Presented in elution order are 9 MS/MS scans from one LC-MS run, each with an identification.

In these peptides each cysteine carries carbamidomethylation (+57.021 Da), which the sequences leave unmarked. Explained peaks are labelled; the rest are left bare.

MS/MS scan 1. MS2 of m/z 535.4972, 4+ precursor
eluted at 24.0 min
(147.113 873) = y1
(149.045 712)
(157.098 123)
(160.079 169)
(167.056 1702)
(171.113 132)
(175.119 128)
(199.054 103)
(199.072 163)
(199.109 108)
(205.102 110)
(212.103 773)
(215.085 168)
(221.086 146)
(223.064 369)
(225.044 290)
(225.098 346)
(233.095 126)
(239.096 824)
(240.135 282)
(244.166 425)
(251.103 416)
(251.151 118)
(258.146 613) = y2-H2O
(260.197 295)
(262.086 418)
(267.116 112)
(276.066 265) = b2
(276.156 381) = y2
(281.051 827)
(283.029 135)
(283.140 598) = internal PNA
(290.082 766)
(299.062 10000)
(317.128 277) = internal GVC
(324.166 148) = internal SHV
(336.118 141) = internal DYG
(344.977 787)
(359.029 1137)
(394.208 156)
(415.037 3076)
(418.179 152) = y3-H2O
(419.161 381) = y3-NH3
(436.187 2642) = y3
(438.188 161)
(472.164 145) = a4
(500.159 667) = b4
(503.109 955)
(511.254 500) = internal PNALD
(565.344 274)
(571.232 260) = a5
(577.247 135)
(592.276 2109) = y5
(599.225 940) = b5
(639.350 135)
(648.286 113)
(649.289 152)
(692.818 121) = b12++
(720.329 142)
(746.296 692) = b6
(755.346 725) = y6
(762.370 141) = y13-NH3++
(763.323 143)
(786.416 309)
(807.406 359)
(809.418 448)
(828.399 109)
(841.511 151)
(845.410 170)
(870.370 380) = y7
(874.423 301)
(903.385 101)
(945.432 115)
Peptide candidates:
#1 DCSHVFKPNALDYGVCEK - 99%
Mods: only the fixed ones; Calculated mass: 2137.9561 Da; Mass error: +1.7 ppm; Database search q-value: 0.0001; Protein match: Hydrogenase/urease maturation factor HypA (hypA, P0A0U4); Measured neutral mass: 2137.960 Da

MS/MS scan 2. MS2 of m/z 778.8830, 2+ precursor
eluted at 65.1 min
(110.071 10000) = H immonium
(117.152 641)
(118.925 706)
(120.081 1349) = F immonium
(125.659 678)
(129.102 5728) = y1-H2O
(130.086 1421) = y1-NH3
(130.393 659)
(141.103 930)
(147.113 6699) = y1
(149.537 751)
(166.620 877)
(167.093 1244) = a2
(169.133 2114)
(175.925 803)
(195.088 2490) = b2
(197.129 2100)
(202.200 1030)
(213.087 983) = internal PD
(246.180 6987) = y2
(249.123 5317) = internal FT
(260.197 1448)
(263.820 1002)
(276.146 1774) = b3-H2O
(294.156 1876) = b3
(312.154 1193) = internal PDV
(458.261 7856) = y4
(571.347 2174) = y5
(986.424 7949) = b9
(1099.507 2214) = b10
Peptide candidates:
#1 HGVEEFTADIPDVK - 90%
Mods: none; Calculated mass: 1555.7518 Da; Mass error: -0.3 ppm; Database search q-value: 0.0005; Protein match: Bifunctional DNA-directed RNA polymerase subunit beta-beta' (rpoBC, O25806); Measured neutral mass: 1555.751 Da

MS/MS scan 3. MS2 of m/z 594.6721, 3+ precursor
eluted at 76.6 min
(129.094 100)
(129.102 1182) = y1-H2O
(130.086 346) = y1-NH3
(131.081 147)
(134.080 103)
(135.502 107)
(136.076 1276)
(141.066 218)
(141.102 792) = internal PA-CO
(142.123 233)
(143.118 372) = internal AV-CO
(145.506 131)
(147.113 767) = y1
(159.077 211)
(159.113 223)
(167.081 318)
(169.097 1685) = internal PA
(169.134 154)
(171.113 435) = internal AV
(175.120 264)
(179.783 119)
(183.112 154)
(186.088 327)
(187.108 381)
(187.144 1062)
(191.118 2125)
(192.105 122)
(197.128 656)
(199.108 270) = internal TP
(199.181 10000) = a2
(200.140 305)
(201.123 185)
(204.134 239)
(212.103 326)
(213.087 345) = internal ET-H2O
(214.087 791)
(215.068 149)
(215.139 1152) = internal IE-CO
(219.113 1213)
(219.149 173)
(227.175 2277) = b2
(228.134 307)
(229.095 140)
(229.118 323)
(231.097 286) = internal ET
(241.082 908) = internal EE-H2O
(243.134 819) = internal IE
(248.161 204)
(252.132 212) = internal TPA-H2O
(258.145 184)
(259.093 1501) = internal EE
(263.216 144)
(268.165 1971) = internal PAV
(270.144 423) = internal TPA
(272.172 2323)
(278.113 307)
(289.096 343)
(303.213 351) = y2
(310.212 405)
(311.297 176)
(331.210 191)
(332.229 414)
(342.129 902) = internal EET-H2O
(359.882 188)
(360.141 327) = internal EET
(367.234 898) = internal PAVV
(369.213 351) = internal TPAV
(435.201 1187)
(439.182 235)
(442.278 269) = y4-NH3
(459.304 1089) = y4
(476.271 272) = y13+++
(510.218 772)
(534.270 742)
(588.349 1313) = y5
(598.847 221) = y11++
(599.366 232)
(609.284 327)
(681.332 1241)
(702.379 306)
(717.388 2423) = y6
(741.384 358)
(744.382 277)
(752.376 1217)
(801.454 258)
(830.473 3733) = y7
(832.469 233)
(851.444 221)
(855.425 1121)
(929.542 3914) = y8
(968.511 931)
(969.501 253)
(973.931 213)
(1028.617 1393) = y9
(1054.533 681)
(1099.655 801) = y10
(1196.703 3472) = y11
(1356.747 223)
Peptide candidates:
#1 LIEETPAVVLEEGVRK - 99%
Mods: none; Calculated mass: 1780.9935 Da; Mass error: +0.6 ppm; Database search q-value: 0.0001; Measured neutral mass: 1780.994 Da
Probably co-isolated: ASAVEMEGASVAFVCQK/3 at m/z 595.28, with b2 159.08, y3 435.20, y4 534.27, y6 752.38, y7 851.44

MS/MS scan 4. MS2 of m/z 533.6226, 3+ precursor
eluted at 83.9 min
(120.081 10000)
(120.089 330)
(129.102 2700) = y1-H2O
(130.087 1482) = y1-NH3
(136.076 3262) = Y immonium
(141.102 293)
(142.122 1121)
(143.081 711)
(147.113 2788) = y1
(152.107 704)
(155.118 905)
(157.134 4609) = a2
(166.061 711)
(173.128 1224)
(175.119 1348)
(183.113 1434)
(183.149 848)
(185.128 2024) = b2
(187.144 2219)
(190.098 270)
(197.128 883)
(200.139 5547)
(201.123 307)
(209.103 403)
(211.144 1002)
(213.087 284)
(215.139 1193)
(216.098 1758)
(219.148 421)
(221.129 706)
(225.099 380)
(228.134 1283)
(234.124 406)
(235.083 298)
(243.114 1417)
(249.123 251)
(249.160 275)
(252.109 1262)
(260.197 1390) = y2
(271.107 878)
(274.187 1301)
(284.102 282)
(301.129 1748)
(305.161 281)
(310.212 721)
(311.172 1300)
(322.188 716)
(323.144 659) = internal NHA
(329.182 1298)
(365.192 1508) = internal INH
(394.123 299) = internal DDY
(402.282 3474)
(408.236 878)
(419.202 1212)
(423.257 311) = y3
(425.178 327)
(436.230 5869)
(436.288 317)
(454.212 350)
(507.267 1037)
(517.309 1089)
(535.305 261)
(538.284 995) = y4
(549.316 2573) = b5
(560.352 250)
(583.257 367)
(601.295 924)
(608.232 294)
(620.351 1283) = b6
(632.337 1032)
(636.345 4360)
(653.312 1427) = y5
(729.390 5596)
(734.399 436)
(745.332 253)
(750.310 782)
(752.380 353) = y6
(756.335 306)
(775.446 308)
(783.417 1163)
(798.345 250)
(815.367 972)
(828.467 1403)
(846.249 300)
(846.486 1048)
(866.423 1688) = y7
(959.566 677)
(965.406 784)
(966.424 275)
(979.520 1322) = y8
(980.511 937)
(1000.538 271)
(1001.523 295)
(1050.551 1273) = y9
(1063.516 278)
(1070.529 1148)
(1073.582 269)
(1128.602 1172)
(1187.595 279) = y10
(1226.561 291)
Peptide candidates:
#1 LAINHAINVDDYIK - 99%
Mods: none; Calculated mass: 1597.8464 Da; Mass error: -0.3 ppm; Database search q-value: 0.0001; Measured neutral mass: 1597.846 Da
Probably co-isolated: NLYHSEAFSINFR/3 at m/z 533.26, with y1 175.12, b2 228.13, y2 322.19, y3 436.23, y5 636.35, y6 783.42, b7 815.37, y9 1070.53

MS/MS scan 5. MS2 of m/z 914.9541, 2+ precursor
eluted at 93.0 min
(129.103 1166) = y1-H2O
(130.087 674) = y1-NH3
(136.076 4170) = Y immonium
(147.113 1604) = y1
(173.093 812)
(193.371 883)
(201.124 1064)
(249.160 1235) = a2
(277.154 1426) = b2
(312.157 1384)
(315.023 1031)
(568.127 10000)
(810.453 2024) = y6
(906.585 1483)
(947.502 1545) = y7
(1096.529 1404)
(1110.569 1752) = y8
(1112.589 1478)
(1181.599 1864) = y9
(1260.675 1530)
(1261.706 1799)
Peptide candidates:
#1 IYNQEAYHFQQFLK - 90%
Mods: none; Calculated mass: 1827.8944 Da; Mass error: -0.4 ppm; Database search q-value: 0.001; Measured neutral mass: 1827.894 Da

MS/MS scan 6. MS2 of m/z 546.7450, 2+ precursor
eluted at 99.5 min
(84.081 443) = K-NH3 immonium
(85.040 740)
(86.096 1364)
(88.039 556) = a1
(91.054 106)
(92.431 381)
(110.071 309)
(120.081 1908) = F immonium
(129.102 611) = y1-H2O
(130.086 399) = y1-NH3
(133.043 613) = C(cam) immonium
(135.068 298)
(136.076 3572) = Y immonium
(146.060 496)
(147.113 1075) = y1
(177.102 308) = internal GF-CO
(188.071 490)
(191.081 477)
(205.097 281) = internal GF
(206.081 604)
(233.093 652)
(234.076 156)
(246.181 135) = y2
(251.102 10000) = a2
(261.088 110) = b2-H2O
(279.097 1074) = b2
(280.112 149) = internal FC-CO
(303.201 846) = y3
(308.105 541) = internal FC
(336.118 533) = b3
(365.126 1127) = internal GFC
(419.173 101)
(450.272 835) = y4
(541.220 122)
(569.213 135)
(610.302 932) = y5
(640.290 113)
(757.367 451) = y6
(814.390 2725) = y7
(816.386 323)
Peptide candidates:
#1 DYGFCFGVK - 99%
Mods: only the fixed ones; Calculated mass: 1091.4746 Da; Mass error: +0.8 ppm; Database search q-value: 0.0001; Protein match: 4-hydroxy-3-methylbut-2-enyl diphosphate reductase (ispH, P65185); Measured neutral mass: 1091.475 Da

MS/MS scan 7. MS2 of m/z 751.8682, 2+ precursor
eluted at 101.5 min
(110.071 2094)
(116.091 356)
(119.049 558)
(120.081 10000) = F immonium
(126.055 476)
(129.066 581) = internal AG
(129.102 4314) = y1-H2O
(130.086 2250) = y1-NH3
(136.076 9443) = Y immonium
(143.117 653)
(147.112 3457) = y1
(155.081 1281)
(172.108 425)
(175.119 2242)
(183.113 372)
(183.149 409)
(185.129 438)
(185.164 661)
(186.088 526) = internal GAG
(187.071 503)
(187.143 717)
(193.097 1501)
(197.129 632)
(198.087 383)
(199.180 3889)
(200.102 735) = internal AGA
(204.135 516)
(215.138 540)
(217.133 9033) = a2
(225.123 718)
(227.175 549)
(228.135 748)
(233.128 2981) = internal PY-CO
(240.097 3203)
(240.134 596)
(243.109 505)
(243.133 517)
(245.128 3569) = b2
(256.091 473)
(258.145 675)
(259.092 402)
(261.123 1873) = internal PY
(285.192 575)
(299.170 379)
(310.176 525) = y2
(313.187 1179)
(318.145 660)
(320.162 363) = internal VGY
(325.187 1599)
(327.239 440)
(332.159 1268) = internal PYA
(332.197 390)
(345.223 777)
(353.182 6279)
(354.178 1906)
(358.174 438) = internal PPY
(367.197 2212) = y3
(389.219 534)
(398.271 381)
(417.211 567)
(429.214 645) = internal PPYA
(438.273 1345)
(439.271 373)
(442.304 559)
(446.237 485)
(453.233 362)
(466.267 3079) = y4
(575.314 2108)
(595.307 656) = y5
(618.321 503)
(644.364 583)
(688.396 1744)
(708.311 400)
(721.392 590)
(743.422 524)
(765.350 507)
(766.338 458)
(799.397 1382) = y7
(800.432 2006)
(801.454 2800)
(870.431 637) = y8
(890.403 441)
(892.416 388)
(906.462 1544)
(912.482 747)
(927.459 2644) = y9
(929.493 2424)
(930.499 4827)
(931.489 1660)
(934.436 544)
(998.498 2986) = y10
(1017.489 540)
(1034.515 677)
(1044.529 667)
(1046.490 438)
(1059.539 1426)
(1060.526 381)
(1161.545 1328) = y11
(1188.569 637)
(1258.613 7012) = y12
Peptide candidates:
#1 FPPYAGAGFEVGYK - 99%
Mods: none; Calculated mass: 1501.7242 Da; Mass error: -1.5 ppm; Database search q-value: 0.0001; Measured neutral mass: 1501.722 Da

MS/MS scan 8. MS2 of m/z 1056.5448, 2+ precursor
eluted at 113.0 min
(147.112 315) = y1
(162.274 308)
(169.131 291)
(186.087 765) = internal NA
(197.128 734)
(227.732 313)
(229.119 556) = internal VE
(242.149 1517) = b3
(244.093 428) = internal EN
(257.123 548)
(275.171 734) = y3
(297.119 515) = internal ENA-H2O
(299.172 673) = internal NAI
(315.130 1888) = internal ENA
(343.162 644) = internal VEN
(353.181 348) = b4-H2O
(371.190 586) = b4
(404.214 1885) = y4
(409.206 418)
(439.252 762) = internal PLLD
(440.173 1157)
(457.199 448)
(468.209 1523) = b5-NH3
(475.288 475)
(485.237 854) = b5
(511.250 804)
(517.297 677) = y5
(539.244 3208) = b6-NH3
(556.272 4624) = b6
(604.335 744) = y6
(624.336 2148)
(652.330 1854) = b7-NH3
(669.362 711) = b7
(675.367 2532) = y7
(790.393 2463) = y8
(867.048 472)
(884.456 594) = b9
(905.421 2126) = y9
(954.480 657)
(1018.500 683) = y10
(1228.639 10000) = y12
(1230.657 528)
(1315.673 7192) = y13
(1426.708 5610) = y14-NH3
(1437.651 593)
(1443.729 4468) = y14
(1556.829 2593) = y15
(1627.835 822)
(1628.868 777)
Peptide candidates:
#1 AAVENAIQSPLLDDASIEGAK - 99%
Mods: none; Calculated mass: 2111.0746 Da; Mass error: +0.2 ppm; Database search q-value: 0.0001; Protein match: Cell division protein FtsZ (ftsZ, A0A1Q2RL55); Measured neutral mass: 2111.075 Da

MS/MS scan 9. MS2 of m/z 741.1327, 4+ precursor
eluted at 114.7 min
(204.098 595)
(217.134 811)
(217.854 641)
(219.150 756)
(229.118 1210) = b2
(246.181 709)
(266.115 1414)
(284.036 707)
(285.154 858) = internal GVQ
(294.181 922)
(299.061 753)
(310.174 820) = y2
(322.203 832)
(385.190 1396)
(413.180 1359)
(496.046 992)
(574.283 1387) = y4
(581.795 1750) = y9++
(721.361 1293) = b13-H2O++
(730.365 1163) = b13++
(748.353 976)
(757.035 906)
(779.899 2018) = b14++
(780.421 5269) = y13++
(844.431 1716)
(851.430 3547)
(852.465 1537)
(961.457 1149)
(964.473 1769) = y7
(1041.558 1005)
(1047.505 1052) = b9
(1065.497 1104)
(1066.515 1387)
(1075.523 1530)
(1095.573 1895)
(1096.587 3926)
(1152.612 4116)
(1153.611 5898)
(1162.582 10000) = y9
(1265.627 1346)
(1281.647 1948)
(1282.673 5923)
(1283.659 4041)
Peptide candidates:
#1 DLKSHNQHSIEIGVQIPTIYNTYYK - 90%
Mods: none; Calculated mass: 2960.5032 Da; Mass error: -0.5 ppm; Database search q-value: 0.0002; Measured neutral mass: 2960.502 Da

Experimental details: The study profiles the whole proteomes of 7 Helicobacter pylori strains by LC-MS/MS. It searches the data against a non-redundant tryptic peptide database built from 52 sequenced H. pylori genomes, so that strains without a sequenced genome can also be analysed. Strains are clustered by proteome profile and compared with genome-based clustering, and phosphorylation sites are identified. Proteolytic enzyme: trypsin.